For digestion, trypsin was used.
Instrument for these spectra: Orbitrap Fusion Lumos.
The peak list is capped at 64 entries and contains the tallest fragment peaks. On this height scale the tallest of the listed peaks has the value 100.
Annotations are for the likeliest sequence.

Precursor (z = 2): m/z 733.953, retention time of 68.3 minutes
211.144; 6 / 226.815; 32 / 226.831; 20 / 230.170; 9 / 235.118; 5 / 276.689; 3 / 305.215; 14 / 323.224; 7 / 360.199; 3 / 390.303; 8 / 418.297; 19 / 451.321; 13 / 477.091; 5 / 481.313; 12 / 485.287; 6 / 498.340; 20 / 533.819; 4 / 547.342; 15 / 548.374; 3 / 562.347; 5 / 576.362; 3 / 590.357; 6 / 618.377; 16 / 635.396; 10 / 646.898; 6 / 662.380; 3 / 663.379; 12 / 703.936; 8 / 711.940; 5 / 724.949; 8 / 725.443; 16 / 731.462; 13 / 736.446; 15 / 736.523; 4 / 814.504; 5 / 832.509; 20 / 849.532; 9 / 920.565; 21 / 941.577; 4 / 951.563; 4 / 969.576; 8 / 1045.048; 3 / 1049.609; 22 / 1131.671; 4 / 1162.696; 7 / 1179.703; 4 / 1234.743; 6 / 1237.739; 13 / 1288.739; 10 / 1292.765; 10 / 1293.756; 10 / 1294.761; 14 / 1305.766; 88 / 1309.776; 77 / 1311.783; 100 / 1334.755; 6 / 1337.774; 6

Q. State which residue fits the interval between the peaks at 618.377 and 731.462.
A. Subtraction gives 113.085, which matches the residue mass of leucine or isoleucine (L/I) (113.084).

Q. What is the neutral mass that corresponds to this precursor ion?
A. 1465.891 Da, the result of (m/z minus 1.00728) times 2.

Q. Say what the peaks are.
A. y4 = 498.340, y5 +H = 635.396, y6 +T = 736.446, y7 +I = 849.532, y8 +A = 920.565, y9 +E = 1049.609, b1 +[+304.2071]-L = 418.297, b2 +E = 547.342, b3 +A = 618.377, b4 +I = 731.462, b5 +T = 832.509, b6 +H = 969.576, b6(2+) = 485.287, b7(2+) +P = 533.819, b8 +L = 1179.703, b8(2+) = 590.357, b9(2+) +I = 646.898, y4-NH3 = 481.313, b5-H2O = 814.504, b6-H2O = 951.563, a1 = 390.303, a6 = 941.577, precursor-H2O(2+) = 724.949, precursor-NH3(2+) = 725.443, whole tag = 305.215

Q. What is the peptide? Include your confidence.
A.
#1 [+304.2071]-LEAITHPLIR: confident

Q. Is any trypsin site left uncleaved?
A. The peptide contains none.